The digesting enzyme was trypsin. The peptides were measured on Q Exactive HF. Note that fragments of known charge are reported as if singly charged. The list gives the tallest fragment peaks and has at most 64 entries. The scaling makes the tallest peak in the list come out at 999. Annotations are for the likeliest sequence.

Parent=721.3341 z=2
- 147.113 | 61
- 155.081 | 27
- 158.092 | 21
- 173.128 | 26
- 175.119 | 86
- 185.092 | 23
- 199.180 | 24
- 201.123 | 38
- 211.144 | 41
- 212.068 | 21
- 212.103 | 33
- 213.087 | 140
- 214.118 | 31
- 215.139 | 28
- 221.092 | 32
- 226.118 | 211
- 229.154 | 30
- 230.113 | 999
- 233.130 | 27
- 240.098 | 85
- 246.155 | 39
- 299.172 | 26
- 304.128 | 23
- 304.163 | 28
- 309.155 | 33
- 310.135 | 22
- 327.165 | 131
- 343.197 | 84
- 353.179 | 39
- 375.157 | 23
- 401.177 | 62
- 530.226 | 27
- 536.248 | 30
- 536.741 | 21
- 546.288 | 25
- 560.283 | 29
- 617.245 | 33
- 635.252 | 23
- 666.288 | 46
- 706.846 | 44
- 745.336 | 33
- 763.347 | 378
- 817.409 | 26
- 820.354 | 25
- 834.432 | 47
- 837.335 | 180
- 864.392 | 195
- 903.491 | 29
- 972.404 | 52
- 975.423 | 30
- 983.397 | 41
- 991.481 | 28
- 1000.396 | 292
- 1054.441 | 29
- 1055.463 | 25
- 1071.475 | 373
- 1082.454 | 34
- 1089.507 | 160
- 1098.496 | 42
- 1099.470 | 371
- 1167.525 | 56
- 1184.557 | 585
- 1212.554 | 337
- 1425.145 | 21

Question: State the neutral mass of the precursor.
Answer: Using (m/z − 1.00728) × 2, the mass is 1440.654 Da.

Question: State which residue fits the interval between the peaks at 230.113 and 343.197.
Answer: The separation is 113.084, consistent with leucine or isoleucine (L/I) at residue mass 113.084.

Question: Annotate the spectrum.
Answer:
230.11: y2 +PN
343.20: y3 +L
401.18: b3 +RED
530.23: b4 +E
617.25: b5 +S
837.34: b7 +YG
1000.40: b8 +Y
1099.47: b9 +V
1212.55: b10 +L
212.10: y2-H2O
213.09: y2-NH3
1082.45: b9-NH3
972.40: a8
1071.48: a9
1184.56: a10
211.14: internal LP
221.09: internal YG

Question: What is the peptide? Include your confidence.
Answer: REDESYGYVLPN
Match confidence: secure, 99%

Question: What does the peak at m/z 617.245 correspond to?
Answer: The ion b5 gives the peak at m/z 617.245; it corresponds to the first 5 residues (REDES), charge 1+.

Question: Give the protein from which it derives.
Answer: Exosome complex component 10 (EXOSC10, Q01780), residues 523 to 534.